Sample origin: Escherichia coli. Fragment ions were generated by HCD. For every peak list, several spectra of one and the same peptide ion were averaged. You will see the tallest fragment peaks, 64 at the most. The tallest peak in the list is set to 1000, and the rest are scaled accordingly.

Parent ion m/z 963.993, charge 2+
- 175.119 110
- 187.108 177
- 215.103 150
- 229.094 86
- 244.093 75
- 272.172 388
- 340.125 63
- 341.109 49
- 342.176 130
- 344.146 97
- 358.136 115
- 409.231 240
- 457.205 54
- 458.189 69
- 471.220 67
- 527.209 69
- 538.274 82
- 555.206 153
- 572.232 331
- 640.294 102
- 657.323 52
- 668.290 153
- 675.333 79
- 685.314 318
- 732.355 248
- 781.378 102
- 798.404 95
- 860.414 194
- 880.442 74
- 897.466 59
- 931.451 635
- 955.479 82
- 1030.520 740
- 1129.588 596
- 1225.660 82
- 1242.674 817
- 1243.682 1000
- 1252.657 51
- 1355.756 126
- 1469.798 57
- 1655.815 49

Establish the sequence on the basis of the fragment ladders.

The precursor ion at m/z 963.993 carries charge 2+, so its neutral mass is 1925.971 Da.

The y series is read from the C-terminus and starts from water plus a proton (19.018):
y1 175.119: +156.101 = R
y2 272.172: +97.053 = P
y3 409.231: +137.059 = H
y4 538.274: +129.043 = E
y5 675.333: +137.059 = H
y6 732.355: +57.022 = G
y7 860.414: +128.059 = Q
y8 931.451: +71.037 = A
y9 1030.520: +99.069 = V
y10 1129.588: +99.068 = V
y11 1242.674: +113.086 = L/I
y12 1355.756: +113.082 = L/I
y13 1469.798: +114.042 = N
Gap between the last y ion and the whole peptide (MH+): 457.18 = a gap, not read here

b series, reading in from the N-terminus, initial value a proton (1.007):
b2 215.103: +214.096 = a gap that could be D + V
b3 344.146: +129.043 = E
b4 458.189: +114.043 = N
b5 572.232: +114.043 = N
b6 685.314: +113.082 = L/I
b7 798.404: +113.090 = L/I
b8 897.466: +99.062 = V
b(n) 1252.657: +355.191 = a gap, not read here
b(n) 1655.815: +403.158 = a gap, not read here
From the last b ion up to MH+ less water: 253.15 = a gap that could be P + R

That gives [gap 214.096]ENNLLVVAQGHEHPR; these steps do not settle the rest. Leu and Ile weigh the same, so both are written L.

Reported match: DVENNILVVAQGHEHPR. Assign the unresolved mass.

DV accounts for the 214.096 gap (calc. 214.095).
The peptide's calculated mass is 1925.971 Da.

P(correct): 0.99
Identified fragments: {"y11 isotope": 1243.682, "y11": 1242.674, "y9": 1030.520, "y8": 931.451, "y10": 1129.588, "y2": 272.172, "b5": 572.232, "b6": 685.314, "y6": 732.355, "y3": 409.231, "y7": 860.414, "a2": 187.108, "b6-NH3": 668.290, "b5-NH3": 555.206, "b2": 215.103, "int. NNI": 342.176, "y12": 1355.756, "int. ENN": 358.136, "y1": 175.119, "b7-NH3": 781.378, "b3": 344.146, "b7": 798.404, "int. NN": 229.094, "y4": 538.274, "parent-NH3++": 955.479, "y5": 675.333, "int. EN": 244.093, "b8-NH3": 880.442, "b4": 458.189, "int. ENNI": 471.220, "int. ENN-H2O": 340.125, "b8": 897.466, "y13": 1469.798, "int. VENN": 457.205, "y5-H2O": 657.323, "b12": 1252.657, "b15": 1655.815}